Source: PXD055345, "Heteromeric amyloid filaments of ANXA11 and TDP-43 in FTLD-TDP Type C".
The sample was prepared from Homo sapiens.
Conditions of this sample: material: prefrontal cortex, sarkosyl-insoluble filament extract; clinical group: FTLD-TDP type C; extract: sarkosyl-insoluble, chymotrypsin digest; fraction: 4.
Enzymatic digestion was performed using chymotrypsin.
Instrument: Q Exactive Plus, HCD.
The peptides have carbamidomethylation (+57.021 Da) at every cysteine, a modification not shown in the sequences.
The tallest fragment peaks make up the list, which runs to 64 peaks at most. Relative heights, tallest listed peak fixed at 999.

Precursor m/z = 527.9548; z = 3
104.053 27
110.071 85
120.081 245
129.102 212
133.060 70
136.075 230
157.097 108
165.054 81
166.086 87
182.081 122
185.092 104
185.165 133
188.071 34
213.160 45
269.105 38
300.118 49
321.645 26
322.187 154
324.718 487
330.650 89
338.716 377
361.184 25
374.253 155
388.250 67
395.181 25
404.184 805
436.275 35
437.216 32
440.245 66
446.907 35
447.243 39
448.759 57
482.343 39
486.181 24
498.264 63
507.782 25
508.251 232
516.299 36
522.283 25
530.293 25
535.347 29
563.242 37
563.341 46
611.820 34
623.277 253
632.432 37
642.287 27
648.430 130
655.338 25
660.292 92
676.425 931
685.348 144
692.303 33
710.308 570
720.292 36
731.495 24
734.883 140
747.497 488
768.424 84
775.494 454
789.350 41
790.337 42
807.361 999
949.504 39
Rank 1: IVIRGHVPSDADRF
Posterior probability: 0.99
Formula: C70H112N22O20
Error: +0.2 ppm
Explained intensity: 74%
Backbone bonds with an ion: 11 of 13
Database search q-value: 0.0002
Neutral mass: 1580.843 Da
Stretches of unproven order: I3-R4, G5-H6
Explained peaks:
ion	m/z
y1	166.086
y2	322.187
y3	437.216
y4	508.251
y5	623.277
y6	710.308
y7	807.361
y7 2+	404.184
y12 2+	685.348
y13 2+	734.883
b2	213.160
b4	482.343
b6	676.425
b6 2+	338.716
b7	775.494
b7 2+	388.250
y6-H2O	692.303
y7-H2O	789.350
y7-NH3	790.337
y7-H2O 2+	395.181
a2	185.165
a6	648.430
a7	747.497
prec-NH3 3+	522.283
int(PS-CO)	157.097
int(PS)	185.092
int(PSD)	300.118
int(PSDAD)	486.181
int(PSDADR)	642.287
imm(H)	110.071
imm(F)	120.081